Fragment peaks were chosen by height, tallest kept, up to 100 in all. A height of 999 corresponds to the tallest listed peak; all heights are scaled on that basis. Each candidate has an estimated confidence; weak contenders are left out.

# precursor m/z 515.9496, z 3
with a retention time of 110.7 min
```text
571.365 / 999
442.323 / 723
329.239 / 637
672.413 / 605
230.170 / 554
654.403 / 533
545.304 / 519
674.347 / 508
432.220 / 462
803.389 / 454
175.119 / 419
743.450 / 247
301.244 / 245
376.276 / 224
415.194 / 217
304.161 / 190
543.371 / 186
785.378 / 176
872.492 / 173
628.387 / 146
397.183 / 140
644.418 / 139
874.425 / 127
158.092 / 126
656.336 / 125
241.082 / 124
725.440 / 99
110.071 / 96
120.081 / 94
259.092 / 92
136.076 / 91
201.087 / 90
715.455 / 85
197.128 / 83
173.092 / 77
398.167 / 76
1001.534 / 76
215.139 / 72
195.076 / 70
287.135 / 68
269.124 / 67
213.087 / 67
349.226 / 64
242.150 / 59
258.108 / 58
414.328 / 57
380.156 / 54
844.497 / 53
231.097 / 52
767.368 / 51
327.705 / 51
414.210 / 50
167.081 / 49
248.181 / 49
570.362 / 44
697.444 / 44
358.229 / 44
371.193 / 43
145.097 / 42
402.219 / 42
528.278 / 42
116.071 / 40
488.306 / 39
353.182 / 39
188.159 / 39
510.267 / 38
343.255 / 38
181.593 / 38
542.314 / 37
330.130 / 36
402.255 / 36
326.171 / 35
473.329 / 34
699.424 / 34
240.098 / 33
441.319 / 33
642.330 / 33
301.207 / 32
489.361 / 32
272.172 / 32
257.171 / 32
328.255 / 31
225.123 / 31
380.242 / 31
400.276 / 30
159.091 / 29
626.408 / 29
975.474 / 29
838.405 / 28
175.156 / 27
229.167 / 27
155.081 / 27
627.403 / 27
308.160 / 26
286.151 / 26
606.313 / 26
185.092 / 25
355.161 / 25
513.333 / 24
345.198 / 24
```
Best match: [+229.1629]-VLETAEEIQER
Chance of being right: 99%
Calculated monoisotopic mass: 1544.8249 Da; Mass error: +1.3 ppm; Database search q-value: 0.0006; Order taken from the database: none
Annotation:
ion	m/z
TA-CO internal	145.097
TA-H2O internal	155.081
y1-NH3	158.092
TA internal	173.092
y1	175.119
AE internal	201.087
ET-H2O internal	213.087
intact tag	230.170
ET internal	231.097
QE-H2O internal	240.098
EE-H2O internal	241.082
IQ internal	242.150
QE internal	258.108
EE internal	259.092
y2-H2O	286.151
y2-NH3	287.135
a1	301.244
y2	304.161
b1	329.239
AEE internal	330.130
EIQ-H2O internal	353.182
EIQ internal	371.193
y3-H2O	414.210
a2	414.328
y3-NH3	415.194
y3	432.220
b2	442.323
y4-NH3	528.278
a3	543.371
y4	545.304
b3	571.365
a4	644.418
b4-H2O	654.403
y5-H2O	656.336
b4	672.413
y5	674.347
a5	715.455
b5-H2O	725.440
b5	743.450
y6-H2O	785.378
y6	803.389
a6	844.497
b6	872.492
y7	874.425
y8	975.474
b7	1001.534

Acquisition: Sample source (organism): Sus scrofa domesticus. Lung proteins extracted by boiling in SDS/NP-40 lysis buffer, BCA and in-gel quantitation, TMT 11-plex labelling, peptide fractionation, Orbitrap LC-MS with MS2, SPS-MS3 or RTS-MS3 acquisition. Experimental condition: material: lung tissue; tmt mix: control and hydrogen sulfide inhalation lung samples; fraction: fraction 4. Proteolytic enzyme: trypsin. MS2 spectra: HCD, acquired on Orbitrap Fusion Lumos.